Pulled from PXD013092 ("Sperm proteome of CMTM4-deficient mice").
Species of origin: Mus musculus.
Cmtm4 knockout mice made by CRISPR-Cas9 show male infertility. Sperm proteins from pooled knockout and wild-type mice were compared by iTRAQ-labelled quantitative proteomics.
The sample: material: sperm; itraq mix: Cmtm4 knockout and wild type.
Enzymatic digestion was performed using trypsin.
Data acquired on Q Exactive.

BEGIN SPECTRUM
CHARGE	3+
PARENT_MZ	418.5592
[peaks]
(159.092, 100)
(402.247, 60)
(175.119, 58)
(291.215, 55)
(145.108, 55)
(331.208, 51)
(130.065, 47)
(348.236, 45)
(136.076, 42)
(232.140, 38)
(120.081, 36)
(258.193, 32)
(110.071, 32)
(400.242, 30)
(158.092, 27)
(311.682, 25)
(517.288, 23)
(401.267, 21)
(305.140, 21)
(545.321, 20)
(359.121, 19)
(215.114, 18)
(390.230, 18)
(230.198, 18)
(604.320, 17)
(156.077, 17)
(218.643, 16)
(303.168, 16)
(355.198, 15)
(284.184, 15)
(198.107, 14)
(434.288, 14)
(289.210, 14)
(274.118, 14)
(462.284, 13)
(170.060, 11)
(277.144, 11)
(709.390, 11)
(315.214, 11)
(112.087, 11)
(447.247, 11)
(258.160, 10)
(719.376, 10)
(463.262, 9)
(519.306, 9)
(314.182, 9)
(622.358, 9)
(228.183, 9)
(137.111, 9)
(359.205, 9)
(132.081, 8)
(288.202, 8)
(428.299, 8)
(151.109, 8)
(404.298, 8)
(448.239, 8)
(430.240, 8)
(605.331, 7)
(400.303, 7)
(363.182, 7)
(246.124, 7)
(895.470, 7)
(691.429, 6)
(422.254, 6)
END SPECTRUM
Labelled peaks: 159.092 = Imm-W | 175.119 = y1 | 145.108 = cleaved tag | 331.208 = y3 | 136.076 = Imm-Y | 232.140 = y2 | 158.092 = y1-NH3 | 517.288 = y4 | 215.114 = y2-NH3 | 604.320 = y5 | 112.087 = Imm-R-NH3 | 447.247 = b2-NH3 | 719.376 = b4-H2O | 314.182 = y3-NH3 | 622.358 = a3 | 151.109 = b1++
Proposed peptides:
1) [+144.1021]-RYWSWVGR (prob. 99%)
Precursor error: -2.3 ppm | Share of listed intensity explained: 37% | Cleavages seen: 6 of 7 | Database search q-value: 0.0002 | Precursor neutral mass: 1252.656 Da | Order not fixed by the main ion series: Y2-W3